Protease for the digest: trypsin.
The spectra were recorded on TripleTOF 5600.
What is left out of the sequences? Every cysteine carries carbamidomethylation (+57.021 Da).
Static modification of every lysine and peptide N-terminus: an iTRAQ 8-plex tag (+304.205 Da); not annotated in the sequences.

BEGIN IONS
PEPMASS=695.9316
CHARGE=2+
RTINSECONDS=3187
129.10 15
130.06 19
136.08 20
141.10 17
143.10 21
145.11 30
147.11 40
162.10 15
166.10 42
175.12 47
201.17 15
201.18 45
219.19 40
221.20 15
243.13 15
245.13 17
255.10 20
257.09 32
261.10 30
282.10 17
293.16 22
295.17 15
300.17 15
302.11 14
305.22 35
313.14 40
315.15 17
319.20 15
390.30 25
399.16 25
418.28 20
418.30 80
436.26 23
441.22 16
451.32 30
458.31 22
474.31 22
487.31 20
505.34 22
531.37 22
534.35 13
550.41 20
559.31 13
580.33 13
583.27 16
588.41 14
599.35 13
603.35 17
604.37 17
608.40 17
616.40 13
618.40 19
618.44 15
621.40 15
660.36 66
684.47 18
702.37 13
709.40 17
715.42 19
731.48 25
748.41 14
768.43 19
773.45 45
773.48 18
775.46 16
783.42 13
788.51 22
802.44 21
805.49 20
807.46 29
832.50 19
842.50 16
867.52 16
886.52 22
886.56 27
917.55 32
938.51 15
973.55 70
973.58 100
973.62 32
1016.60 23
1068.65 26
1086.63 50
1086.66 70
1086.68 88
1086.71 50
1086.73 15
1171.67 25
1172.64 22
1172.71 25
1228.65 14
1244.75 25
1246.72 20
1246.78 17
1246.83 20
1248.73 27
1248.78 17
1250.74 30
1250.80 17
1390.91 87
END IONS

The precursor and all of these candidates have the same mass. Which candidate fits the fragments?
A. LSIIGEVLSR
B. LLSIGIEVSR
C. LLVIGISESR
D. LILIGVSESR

Answer: A, LSIIGEVLSR. How many b and y ions match? 11 for A, 9 for B, 4 for C and 4 for D.

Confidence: near certain
Identified fragments: 175.12 -> y1, 390.30 -> a1, 418.30 -> b1, 474.31 -> y4, 487.31 -> b2-H2O, 603.35 -> y5, 618.40 -> b3, 660.36 -> y6, 773.45 -> y7, 788.51 -> b5, 886.52 -> y8, 917.55 -> b6, 973.58 -> y9